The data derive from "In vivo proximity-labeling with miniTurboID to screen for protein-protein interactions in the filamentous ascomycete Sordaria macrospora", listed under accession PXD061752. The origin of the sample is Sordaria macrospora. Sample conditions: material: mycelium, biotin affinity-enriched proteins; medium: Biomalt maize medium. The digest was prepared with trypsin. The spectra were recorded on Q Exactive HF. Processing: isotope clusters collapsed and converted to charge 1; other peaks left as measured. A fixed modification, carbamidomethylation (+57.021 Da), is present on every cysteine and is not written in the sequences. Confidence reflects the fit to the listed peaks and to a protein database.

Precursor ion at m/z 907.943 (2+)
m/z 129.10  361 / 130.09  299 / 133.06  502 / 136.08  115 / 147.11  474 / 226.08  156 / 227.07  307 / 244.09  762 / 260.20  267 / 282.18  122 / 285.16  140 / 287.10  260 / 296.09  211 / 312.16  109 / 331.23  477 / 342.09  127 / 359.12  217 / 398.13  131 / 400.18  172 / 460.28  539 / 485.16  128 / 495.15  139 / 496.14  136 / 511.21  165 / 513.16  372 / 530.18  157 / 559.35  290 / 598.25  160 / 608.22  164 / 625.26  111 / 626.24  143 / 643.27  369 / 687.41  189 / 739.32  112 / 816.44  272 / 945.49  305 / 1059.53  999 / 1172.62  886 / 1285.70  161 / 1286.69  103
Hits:
* DQDGNLLNEEQVEALK (99%)
Mods: none
Calculated mass: 1813.8694 Da
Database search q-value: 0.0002
From protein: dolichyl-phosphate-mannose--protein mannosyltransferase (SMACR_06805, A0A8S8ZM15)
Species: Sordaria macrospora
Stretches of unproven order: D1-Q2, G4-N5
Fragment matches: y1 at 147.11, y2 at 260.20, y3 at 331.23, y4 at 460.28, y5 at 559.35, y6 at 687.41, y7 at 816.44, y8 at 945.49, y9 at 1059.53, y10 at 1172.62, y11 at 1285.70, b2 at 244.09, b3 at 359.12, b5 at 530.18, b6 at 643.27, y1-H2O at 129.10, y1-NH3 at 130.09, b2-H2O at 226.08, b2-NH3 at 227.07, b3-NH3 at 342.09, b4-H2O at 398.13, b5-NH3 at 513.16, b6-H2O at 625.26, b6-NH3 at 626.24, b7-NH3 at 739.32, int. GNL at 285.16, int. DGN at 287.10, int. DGNL at 400.18